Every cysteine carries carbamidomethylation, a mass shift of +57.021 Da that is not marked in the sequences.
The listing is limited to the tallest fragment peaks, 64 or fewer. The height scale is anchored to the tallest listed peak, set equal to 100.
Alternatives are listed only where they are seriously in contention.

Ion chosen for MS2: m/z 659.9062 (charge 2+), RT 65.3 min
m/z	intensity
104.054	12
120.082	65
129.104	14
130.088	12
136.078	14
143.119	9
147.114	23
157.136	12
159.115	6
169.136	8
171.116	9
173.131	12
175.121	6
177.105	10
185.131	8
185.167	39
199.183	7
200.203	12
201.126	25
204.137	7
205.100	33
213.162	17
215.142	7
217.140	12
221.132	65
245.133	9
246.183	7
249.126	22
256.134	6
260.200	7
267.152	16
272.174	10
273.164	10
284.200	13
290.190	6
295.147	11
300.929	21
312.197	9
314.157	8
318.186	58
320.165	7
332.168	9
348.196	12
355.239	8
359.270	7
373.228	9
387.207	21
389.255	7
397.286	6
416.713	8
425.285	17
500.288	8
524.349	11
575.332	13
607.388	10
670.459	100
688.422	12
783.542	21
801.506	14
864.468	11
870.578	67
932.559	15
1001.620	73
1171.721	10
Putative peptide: FGIMSIPTLLVK, firm
Molecular formula: C63H107N13O15S; Precursor mass error: +18.8 ppm; Backbone bonds with an ion: 9 of 11; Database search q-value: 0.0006; Neutral mass: 1317.798 Da
Marked peaks:
104.054	12	imm M
120.082	65	imm F
129.104	14	y1-H2O
130.088	12	y1-NH3
136.078	14	?
143.119	9	GI-CO internal
147.114	23	y1
157.136	12	?
159.115	6	?
169.136	8	?
171.116	9	GI internal
173.131	12	SI-CO internal
175.121	6	?
177.105	10	a2
185.131	8	?
185.167	39	LV-CO internal
199.183	7	?
200.203	12	?
201.126	25	SI internal
204.137	7	?
205.100	33	b2
213.162	17	LV internal
215.142	7	TL internal
217.140	12	IM-CO internal
221.132	65	?
245.133	9	IM internal
246.183	7	y2
249.126	22	?
256.134	6	?
260.200	7	?
267.152	16	?
272.174	10	?
273.164	10	?
284.200	13	?
290.190	6	a3
295.147	11	?
300.929	21	?
312.197	9	IPT internal
314.157	8	IMS-H2O internal
318.186	58	b3
320.165	7	?
332.168	9	IMS internal
348.196	12	?
355.239	8	?
359.270	7	y3
373.228	9	?
387.207	21	?
389.255	7	?
397.286	6	?
416.713	8	?
425.285	17	?
500.288	8	?
524.349	11	PTLLV internal
575.332	13	?
607.388	10	?
670.459	100	y6
688.422	12	?
783.542	21	y7
801.506	14	?
864.468	11	?
870.578	67	y8
932.559	15	?
1001.620	73	y9
1171.721	10	y11

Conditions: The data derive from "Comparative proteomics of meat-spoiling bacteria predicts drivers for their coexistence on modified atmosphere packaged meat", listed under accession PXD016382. Protease for the digest: trypsin. The measurements used Q Exactive HF-X as the mass spectrometer and HCD for fragmentation.